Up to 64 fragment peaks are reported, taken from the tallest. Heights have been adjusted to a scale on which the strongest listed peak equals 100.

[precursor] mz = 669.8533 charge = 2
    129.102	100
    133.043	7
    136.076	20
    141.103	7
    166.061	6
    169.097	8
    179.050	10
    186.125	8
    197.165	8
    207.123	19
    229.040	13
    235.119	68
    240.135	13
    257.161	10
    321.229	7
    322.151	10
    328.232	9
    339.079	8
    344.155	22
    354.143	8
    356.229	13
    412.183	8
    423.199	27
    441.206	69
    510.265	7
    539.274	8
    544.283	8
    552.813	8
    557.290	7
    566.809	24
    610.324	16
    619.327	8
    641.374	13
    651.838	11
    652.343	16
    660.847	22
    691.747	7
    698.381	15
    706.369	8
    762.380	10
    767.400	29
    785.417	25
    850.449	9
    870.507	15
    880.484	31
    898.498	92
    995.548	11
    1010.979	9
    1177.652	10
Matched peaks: 344.155 = y3; 441.206 = y4; 186.125 = b2; 257.161 = b3; 356.229 = b4; 698.381 = b8; 785.417 = b9; 898.498 = b10; 995.548 = b11; 566.809 = b12++; 610.324 = b13++; 423.199 = y4-H2O; 850.449 = y9-H2O; 169.097 = b2-NH3; 240.135 = b3-NH3; 510.265 = b6-H2O; 767.400 = b9-H2O; 880.484 = b10-H2O; 328.232 = a4; 870.507 = a10; 660.847 = precursor-H2O++; 207.123 = internal PH-CO; 235.119 = internal PH; 322.151 = internal PHS
Proposed peptides:
1) KGAVDGGLSIPHST, secure
Modified residues: none; Elemental formula: C57H95N17O20; Error: -1.4 ppm; Explained intensity: 64%; Source protein: Large ribosomal subunit protein uL18 (RPL5, P46777); Species: Homo sapiens; Observed mass: 1337.692 Da; Order not fixed by the main ion series: K1-G2, D5-L8

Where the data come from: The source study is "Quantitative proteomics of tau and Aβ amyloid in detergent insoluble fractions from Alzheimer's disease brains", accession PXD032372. The analysed material came from Homo sapiens. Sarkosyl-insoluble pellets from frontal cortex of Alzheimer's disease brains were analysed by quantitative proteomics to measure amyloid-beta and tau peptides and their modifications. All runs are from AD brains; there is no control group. Peptides were generated by digestion with Lys-N. The fragmentation method was HCD, and the measurements were made on Orbitrap Eclipse.